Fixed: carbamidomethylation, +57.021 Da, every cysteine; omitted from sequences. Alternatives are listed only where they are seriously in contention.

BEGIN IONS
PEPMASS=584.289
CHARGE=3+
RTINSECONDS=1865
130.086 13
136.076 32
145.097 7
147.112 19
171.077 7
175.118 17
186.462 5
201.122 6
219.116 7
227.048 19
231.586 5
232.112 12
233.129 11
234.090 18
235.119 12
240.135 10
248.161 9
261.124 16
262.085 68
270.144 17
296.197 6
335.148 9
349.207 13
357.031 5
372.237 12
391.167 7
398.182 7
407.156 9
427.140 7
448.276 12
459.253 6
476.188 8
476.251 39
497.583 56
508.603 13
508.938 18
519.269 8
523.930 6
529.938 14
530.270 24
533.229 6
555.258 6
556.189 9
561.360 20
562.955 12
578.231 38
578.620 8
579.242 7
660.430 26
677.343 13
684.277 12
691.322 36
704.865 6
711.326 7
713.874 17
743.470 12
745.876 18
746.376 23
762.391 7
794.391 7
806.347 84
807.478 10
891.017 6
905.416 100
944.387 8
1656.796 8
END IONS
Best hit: YPHCEEKM[Oxidation]VIVTTK (firm, 99%)
PTMs: oxidation on M8
Chemical formula: C76H123N19O24S2
Calculated mass: 1749.8430 Da
Protein match: C-X-C motif chemokine 14 (Cxcl14, Q9WUQ5)
Protein positions: 48-61
Species: Mus musculus
Annotation: y12^3 497.583, Y immonium 136.076, y6 660.430, y12^2 iso1 746.376, y5 561.360, y1 147.112, y12^2 745.876, y12-CH4SO^2 713.874, b2 261.124, y3 349.207, y1-NH3 130.086, y11^2 677.343, y4 448.276, precursor-CH4SO^3 562.955, y7-CH4SO 743.470, a2 233.129, y2 248.161, b7 944.387, precursor-NH3^3 578.620, y13^2 794.391, int HCE 427.140, b3 398.182

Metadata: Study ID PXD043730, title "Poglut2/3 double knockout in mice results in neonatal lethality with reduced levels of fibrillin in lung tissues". The sample was sourced from Mus musculus. Digestion enzyme: trypsin. Instrument used: Q Exactive. Fragmentation used: HCD.